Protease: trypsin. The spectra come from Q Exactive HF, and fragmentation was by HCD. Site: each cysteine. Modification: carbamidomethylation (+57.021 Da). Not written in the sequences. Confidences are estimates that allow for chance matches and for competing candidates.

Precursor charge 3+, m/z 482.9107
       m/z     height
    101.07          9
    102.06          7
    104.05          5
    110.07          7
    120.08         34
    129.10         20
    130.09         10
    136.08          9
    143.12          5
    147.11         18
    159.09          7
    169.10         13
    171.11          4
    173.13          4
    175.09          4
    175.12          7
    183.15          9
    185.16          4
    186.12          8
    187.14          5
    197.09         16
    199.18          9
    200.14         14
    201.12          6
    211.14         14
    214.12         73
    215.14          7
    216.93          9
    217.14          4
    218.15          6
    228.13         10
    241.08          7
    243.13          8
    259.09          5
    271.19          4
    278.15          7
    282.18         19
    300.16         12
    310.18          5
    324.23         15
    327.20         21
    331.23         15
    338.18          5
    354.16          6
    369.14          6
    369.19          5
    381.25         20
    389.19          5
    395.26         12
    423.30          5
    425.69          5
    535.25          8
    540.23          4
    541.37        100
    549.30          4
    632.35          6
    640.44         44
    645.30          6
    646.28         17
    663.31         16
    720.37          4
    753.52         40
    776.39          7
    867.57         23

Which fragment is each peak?
147.11 -> y(1) +K, 278.15 -> y(2) +M, 535.25 -> y(4) +EQ, 663.31 -> y(5) +Q, 776.39 -> y(6) +I, 259.09 -> b(2) +EE, 129.10 -> y(1)-H2O, 130.09 -> y(1)-NH3, 389.19 -> y(3)-NH3, 645.30 -> y(5)-H2O, 646.28 -> y(5)-NH3, 241.08 -> b(2)-H2O, 354.16 -> b(3)-H2O, 540.23 -> b(5)-H2O, 102.06 -> a(1), 101.07 -> Q immonium, 104.05 -> M immonium

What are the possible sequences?
EELEGLIQEQMK (prob. 99%)

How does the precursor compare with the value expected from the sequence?
The m/z calculates to 482.9097, so the error is +2.1 ppm.

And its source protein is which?
Beta-adducin (ADD2, P35612), residues 65 to 76.

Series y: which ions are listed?
y1, y2, y4, y5 and y6.